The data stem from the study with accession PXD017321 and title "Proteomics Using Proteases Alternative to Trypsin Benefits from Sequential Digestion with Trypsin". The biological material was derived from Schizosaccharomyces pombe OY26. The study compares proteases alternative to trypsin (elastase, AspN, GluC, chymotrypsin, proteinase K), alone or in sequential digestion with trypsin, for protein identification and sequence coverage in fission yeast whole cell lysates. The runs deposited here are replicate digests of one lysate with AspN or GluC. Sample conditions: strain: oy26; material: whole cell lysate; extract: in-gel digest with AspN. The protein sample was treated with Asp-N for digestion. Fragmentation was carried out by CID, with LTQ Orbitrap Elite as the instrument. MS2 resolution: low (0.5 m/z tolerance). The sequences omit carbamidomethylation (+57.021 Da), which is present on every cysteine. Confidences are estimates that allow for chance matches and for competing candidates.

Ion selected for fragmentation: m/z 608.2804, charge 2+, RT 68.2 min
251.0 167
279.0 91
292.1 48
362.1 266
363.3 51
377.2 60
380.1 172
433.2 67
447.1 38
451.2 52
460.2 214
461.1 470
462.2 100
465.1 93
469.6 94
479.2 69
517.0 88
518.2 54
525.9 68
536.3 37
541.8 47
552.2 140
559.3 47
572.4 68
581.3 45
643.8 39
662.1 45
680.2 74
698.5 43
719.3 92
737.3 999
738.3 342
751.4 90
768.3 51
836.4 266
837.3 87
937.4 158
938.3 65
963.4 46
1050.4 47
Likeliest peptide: DYTVGKSPDSF
Probability correct: 0.99
Modifications: none
Molecular formula: C54H78N12O20
Monoisotopic mass: 1214.5455 Da
Mass error: +0.6 ppm
Share of listed intensity explained: 86%
Protein: Phosphoribosylaminoimidazole-succinocarboxamide synthase (ade7, Q9UUB4)
Location: 241-251
Observed mass: 1214.546 Da
Order taken from the database: D1-Y2, P8-D9
Matched peaks:
251.0 167 a2
279.0 91 b2
292.1 48 ?
362.1 266 b3-H2O
363.3 51 b3-H2O isotope
377.2 60 ?
380.1 172 b3
433.2 67 ?
447.1 38 y4-H2O
451.2 52 a4
460.2 214 y9-H2O²⁺
461.1 470 b4-H2O
462.2 100 b4-H2O isotope
465.1 93 y4
469.6 94 y9²⁺
479.2 69 b4
517.0 88 ?
518.2 54 ?
525.9 68 ?
536.3 37 b5
541.8 47 y10-H2O²⁺
552.2 140 y5
559.3 47 ?
572.4 68 ?
581.3 45 ?
643.8 39 ?
662.1 45 ?
680.2 74 y6
698.5 43 ?
719.3 92 y7-H2O
737.3 999 y7
738.3 342 y7 isotope
751.4 90 b7
768.3 51 ?
836.4 266 y8
837.3 87 y8 isotope
937.4 158 y9
938.3 65 y9 isotope
963.4 46 b9
1050.4 47 b10